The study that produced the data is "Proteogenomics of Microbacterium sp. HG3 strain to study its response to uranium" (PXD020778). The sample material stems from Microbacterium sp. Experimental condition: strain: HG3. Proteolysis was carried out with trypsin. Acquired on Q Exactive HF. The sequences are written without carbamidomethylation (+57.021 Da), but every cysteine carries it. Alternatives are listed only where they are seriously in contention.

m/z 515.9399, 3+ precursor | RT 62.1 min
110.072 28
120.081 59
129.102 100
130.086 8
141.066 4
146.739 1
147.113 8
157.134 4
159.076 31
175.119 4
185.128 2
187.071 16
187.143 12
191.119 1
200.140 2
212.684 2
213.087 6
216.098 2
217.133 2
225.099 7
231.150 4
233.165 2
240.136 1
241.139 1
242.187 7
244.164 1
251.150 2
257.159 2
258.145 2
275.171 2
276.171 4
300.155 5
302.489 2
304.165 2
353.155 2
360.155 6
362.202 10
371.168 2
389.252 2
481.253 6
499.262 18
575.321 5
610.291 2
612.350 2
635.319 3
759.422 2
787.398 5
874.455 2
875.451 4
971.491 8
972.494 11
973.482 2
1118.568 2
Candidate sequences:
1. DAIKFPDFIHSQK: almost certain
PTMs: none
Precursor mass error: -0.6 ppm
Bonds covered: 11 of 12
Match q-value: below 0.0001
Measured neutral mass: 1544.798 Da
Identified fragments: {"immonium H": 110.07, "immonium F": 120.08, "y1-H2O": 129.10, "y1-NH3": 130.09, "y1": 147.11, "int AI-CO": 157.13, "a2": 159.08, "int AI": 185.13, "b2": 187.07, "int PD": 213.09, "int SQ": 216.10, "int HS": 225.10, "int IK": 242.19, "int IH": 251.15, "y2-H2O": 257.16, "y2-NH3": 258.15, "y2": 275.17, "int KF": 276.17, "b3": 300.16, "int HSQ": 353.16, "int FPD": 360.16, "y3": 362.20, "int IKF": 389.25, "y4-H2O": 481.25, "y4": 499.26, "b5": 575.32, "y5": 612.35, "y6": 759.42, "b7": 787.40, "y7": 874.46, "y8": 971.49, "y9": 1118.57}